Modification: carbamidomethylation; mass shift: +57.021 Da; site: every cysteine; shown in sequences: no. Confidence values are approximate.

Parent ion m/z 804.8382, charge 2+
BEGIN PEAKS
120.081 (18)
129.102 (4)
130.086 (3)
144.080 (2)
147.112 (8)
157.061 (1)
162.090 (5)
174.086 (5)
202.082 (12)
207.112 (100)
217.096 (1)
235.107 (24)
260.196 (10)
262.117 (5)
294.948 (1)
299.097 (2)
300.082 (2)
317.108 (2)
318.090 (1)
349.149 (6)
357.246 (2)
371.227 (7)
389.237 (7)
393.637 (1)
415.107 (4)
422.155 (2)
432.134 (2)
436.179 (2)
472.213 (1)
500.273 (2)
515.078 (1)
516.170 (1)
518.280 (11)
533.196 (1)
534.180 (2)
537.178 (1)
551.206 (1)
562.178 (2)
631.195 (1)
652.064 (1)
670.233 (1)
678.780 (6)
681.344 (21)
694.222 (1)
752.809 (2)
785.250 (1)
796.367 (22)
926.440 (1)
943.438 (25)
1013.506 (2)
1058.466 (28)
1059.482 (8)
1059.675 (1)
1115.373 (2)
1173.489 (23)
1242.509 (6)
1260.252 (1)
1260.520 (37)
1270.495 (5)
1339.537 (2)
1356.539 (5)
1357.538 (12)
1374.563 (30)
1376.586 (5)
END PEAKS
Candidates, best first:
1) SFNSDDFDYEELK [99%]
Modified residues: none
Chemical formula: C71H97N15O28
Calculated monoisotopic mass: 1607.6627 Da
Intensity explained: 89%
Protein: Glucose-induced degradation protein 4 homolog (GID4, Q8IVV7)
Location: 214-226
Residues whose order the peaks leave open: S1-F2
Peak labels: 120.08 Imm-F | 129.10 y1-H2O | 130.09 y1-NH3 | 147.11 y1 | 174.09 internal NS-CO | 202.08 internal NS | 207.11 a2 | 217.10 b2-H2O | 235.11 b2 | 260.20 y2 | 262.12 internal FN | 299.10 internal NSD-H2O | 300.08 internal SDD-H2O | 317.11 internal NSD | 318.09 internal SDD | 349.15 b3 | 371.23 y3-H2O | 389.24 y3 | 422.16 internal YEE | 432.13 internal NSDD | 436.18 b4 | 500.27 y4-H2O | 518.28 y4 | 533.20 b5-H2O | 534.18 b5-NH3 | 537.18 internal DYEE | 551.21 b5 | 678.78 y11-H2O^2+ | 681.34 y5 | 752.81 y12-NH3^2+ | 796.37 y6 | 943.44 y7 | 1058.47 y8 | 1173.49 y9 | 1242.51 y10-H2O | 1260.52 y10 | 1356.54 y11-H2O | 1357.54 y11-NH3 | 1374.56 y11

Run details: Species sampled: Homo sapiens. Digestion enzyme: trypsin. Fragmentation method: HCD.